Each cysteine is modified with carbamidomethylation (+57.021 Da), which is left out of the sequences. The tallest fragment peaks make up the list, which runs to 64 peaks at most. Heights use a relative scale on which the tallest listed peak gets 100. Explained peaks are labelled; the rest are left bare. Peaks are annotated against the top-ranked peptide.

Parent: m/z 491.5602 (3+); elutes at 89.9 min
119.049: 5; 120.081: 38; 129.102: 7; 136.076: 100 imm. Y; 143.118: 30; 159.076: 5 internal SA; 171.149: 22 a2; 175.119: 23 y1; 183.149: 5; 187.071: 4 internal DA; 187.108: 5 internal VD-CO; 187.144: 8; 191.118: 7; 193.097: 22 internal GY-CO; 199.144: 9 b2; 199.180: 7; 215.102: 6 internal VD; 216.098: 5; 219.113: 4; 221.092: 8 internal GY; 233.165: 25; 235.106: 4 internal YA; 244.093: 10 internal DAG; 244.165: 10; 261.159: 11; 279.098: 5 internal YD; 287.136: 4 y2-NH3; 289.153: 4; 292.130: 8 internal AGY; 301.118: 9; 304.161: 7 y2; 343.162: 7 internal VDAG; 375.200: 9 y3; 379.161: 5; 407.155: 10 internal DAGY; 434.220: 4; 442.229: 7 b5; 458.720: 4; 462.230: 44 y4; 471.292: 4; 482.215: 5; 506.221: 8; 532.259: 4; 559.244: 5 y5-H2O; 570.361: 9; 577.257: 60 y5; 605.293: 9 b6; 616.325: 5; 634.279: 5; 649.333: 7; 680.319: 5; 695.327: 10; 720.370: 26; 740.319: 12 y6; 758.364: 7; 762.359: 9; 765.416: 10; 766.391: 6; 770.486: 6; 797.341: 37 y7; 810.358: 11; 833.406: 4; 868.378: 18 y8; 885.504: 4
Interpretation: VVDAGYAGYDSAER, probability 99%
Chemical formula: C63H93N17O24; Precursor mass error: +0.6 ppm; Share of listed intensity explained: 58%; Bonds covered: 10 of 13; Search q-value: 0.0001; Precursor neutral mass: 1471.659 Da; Stretches of unproven order: D3-G5

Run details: Sample conditions: organism: Synechococcus; treatment: uninfected. The peptides result from digestion with trypsin. For these measurements the instrument was Q Exactive and fragmentation was done by HCD.